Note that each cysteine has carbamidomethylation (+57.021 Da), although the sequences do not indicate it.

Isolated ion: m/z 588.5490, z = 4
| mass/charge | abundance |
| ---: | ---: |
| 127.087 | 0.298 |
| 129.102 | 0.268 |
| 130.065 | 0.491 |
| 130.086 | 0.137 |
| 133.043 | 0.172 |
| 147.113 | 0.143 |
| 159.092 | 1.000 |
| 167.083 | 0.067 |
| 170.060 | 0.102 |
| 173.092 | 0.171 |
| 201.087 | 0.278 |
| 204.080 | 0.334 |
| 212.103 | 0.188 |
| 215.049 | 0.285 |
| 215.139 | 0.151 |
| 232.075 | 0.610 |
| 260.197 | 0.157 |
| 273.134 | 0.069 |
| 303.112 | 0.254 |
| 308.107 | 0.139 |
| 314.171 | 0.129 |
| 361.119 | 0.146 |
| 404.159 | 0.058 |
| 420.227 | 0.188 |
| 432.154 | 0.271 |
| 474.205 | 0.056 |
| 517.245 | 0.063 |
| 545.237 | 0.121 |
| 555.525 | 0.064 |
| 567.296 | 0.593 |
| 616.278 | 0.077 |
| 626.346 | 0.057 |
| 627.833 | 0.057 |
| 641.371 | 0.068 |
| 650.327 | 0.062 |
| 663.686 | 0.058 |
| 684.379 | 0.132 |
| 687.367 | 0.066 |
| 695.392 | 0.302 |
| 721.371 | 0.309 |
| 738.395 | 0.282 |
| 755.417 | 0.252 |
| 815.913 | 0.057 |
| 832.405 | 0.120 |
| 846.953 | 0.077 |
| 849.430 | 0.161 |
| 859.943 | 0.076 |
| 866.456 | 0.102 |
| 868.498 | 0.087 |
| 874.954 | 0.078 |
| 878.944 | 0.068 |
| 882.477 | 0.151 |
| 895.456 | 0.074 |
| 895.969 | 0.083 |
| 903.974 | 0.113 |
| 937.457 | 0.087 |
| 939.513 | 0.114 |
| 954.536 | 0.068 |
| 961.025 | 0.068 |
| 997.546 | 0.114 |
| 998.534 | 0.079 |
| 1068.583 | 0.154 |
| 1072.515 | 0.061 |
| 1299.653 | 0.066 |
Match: ACAEIAAQRTINWQK[Carbamyl]FCIK [90%]
Modified residues: carbamylation on K15; Formula: C102H163N31O29S2; Calculated mass: 2350.1674 Da; Precursor mass error: -0.2 ppm; Share of listed intensity explained: 63%; Observed mass: 2350.167 Da; Residues the ladder does not order: A1-C2, A7-T10, I11-N12
Annotation: 147.11 (y1), 260.20 (y2), 420.23 (y3), 567.30 (y4), 738.40 (y5), 866.46 (y6), 903.97 (y14(2+)), 232.08 (b2), 303.11 (b3), 432.15 (b4), 545.24 (b5), 616.28 (b6), 1072.52 (b10), 1299.65 (b12), 650.33 (b12(2+)), 129.10 (y1-18), 130.09 (y1-17), 721.37 (y5-17), 849.43 (y6-17), 859.94 (y13-17(2+)), 895.46 (y14-17(2+)), 204.08 (a2), 404.16 (a4), 517.25 (a5), 173.09 (AE-28 internal), 201.09 (AE internal), 215.14 (TI internal), 308.11 (FC internal), 314.17 (AEI internal), 361.12 (CAE internal), 474.21 (CAEI internal), 133.04 (immonium C(cam)), 159.09 (immonium W)

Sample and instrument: Protein digestion was performed with trypsin. The instrument in this experiment was Orbitrap Exploris 480; ions were fragmented by HCD.